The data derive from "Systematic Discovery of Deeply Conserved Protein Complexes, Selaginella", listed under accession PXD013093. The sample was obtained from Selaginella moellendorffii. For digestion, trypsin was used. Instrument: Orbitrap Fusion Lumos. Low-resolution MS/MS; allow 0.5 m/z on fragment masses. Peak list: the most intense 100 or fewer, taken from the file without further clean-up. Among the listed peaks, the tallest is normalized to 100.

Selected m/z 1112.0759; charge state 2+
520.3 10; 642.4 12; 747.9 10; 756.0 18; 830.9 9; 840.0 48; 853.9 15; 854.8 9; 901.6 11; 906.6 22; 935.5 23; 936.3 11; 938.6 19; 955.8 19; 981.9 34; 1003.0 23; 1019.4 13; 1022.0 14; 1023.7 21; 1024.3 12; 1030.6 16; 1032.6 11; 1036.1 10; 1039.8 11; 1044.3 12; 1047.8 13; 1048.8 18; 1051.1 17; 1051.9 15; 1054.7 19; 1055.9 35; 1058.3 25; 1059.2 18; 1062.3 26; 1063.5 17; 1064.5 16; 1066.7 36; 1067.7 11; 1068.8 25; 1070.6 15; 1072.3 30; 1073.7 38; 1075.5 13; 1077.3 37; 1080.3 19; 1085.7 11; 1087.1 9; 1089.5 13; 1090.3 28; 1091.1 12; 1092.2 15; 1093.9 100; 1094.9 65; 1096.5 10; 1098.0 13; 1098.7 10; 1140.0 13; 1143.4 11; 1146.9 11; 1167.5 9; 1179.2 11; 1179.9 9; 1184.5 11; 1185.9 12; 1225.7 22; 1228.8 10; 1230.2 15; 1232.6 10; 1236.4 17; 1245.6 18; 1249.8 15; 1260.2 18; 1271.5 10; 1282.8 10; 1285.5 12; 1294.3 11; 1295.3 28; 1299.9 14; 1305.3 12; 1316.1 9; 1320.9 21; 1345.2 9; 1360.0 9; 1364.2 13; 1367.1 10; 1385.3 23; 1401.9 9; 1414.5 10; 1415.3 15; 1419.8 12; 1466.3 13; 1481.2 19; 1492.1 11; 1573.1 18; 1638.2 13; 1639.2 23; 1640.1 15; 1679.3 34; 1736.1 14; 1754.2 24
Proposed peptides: {"FNSPVPSTVDHSSILATPPTR": "good, 90%"}
Monoisotopic mass: 2222.1331 Da | Matched intensity: 11% | Bond coverage: 5 of 20 | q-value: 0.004 | Neutral mass: 2222.137 Da
Assignments:
- 642.4: y6 or b6
- 840.0: y16^2
- 955.8: y9
- 981.9: y19^2
- 1179.9: y11
- 1679.3: y16
- 1736.1: b17-H2O
- 1754.2: b17